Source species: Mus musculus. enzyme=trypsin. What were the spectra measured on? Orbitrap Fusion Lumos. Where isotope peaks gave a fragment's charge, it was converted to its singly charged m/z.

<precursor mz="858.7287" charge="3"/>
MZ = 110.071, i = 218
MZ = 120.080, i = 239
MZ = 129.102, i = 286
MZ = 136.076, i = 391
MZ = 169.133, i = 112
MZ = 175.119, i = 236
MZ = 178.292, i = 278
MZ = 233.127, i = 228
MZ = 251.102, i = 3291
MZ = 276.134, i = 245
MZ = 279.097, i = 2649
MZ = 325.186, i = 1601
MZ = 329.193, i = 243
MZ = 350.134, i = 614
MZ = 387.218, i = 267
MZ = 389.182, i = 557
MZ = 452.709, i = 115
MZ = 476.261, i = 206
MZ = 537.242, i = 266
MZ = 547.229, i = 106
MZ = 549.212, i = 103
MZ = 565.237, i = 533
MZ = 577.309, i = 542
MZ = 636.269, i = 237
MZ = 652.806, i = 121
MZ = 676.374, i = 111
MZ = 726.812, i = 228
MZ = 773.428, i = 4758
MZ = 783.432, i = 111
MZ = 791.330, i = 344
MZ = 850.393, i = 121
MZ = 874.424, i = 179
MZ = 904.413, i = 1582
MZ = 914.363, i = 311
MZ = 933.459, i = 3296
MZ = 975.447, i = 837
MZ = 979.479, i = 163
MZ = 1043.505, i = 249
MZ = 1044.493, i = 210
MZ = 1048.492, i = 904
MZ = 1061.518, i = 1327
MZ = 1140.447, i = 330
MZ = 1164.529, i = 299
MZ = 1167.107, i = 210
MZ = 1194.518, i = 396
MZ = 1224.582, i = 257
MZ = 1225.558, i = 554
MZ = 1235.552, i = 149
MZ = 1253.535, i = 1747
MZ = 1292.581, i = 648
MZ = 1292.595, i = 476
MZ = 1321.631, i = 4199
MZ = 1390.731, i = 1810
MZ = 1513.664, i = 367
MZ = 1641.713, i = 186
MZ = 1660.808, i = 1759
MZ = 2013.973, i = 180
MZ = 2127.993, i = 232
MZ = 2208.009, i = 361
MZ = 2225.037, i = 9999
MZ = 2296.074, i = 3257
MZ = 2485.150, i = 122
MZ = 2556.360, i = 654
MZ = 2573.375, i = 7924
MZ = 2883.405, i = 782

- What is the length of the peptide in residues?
  22 amino acid residues.

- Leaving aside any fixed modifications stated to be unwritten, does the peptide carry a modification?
  Yes. Modification list: carbamidomethylation on C15.

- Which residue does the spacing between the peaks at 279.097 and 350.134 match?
  The peaks are 71.037 apart, matching alanine (A) with residue mass 71.037.

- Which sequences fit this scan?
  DYAPDQSHPEIPYQC(+57.02)PVTFGPR [0.99]

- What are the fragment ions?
  immonium H at 110.071; immonium F at 120.080; immonium Y at 136.076; y_1+ at 175.119; a_2+ at 251.102; b_2+ at 279.097; y_3+ at 329.193; b_3+ at 350.134; y_7++ at 387.218; internal PYQ at 389.182; y_4+ at 476.261; internal PYQC(+57.02) at 549.212; internal PDQSH at 565.237; y_5+ at 577.309; y_11-NH3++ at 652.806; y_6+ at 676.374; y_7+ at 773.428; b_8+ at 914.363; y_8+ at 933.459; y_9-H2O+ at 1043.505; y_9-NH3+ at 1044.493; y_9+ at 1061.518; b_10+ at 1140.447; y_10+ at 1224.582; b_11+ at 1253.535; y_11+ at 1321.631; b_13+ at 1513.664; b_14+ at 1641.713; y_14+ at 1660.808; y_18+ at 2127.993; y_19-NH3+ at 2208.009; y_19+ at 2225.037; y_20+ at 2296.074